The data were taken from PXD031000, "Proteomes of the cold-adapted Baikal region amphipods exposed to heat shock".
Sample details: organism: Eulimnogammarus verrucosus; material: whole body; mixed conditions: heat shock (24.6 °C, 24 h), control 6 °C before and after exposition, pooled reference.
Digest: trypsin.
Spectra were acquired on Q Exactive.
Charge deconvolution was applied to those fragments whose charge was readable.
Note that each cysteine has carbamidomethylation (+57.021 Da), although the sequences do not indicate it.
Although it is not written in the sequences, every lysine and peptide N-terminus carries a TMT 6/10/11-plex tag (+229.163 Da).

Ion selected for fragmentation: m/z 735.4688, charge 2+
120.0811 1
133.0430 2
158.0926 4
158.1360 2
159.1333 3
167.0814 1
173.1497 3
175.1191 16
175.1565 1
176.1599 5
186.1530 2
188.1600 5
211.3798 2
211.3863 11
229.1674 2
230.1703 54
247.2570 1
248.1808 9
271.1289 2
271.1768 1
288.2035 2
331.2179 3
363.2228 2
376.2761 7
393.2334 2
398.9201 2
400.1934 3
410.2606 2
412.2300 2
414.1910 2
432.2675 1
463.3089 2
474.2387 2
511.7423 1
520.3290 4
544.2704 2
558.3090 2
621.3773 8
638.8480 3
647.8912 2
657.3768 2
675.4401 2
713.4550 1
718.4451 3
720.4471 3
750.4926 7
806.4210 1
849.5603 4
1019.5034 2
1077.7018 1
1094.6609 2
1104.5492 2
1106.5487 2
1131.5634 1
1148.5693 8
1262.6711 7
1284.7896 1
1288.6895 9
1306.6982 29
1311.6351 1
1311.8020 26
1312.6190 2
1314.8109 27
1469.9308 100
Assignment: YKVTGSK
Match probability: 0.90
Runners-up: none close
Modified residues: only the fixed ones
Chemical formula: C59[13C]12H119N12[15N]3O17
Precursor mass error: +0.6 ppm
Explained intensity: 46%
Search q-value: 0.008
Measured neutral mass: 1468.923 Da
Peak labels: intact tag 230.17; y1 376.28; b1 393.23; y2 463.31; y3 520.33; y4 621.38; y5 720.45; b2 750.49; b3 849.56; y6 1077.70; b6 1094.66; prec 1469.93